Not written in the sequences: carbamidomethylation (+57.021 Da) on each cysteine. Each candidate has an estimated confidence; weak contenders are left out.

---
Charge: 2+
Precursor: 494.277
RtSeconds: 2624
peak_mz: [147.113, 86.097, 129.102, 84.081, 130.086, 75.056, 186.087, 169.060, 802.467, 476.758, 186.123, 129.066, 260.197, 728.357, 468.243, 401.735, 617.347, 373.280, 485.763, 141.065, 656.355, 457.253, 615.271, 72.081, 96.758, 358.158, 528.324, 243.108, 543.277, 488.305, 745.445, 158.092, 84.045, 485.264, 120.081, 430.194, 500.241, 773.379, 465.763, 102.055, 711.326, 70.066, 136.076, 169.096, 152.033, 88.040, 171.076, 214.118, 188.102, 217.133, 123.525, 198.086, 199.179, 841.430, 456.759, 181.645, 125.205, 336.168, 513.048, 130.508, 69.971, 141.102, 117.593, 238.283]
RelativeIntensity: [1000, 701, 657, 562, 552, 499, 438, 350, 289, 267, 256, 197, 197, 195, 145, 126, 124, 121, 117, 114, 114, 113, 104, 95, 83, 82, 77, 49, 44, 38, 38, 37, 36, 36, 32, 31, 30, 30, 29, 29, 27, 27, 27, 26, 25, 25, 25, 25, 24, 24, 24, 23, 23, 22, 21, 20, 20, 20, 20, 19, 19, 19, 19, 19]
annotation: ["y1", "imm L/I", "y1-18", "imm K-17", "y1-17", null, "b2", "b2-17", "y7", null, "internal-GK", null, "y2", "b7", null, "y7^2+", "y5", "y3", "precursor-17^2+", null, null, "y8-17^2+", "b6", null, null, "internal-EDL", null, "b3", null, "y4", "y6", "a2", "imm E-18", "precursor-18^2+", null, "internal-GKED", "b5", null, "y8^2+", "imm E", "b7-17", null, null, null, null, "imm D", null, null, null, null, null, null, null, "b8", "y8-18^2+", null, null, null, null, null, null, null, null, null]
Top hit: GQGKEDLIK
P(correct): 0.99
Modifications: none | Molecular formula: C42H74N12O15 | Observed mass: 986.539 Da | Residues whose order the peaks leave open: none

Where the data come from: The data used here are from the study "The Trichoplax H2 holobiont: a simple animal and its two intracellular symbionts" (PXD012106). The sample originates from Trichoplax sp. H2. Recorded for this sample: material: whole animals. Proteins were digested with trypsin. Setup: Q Exactive, HCD.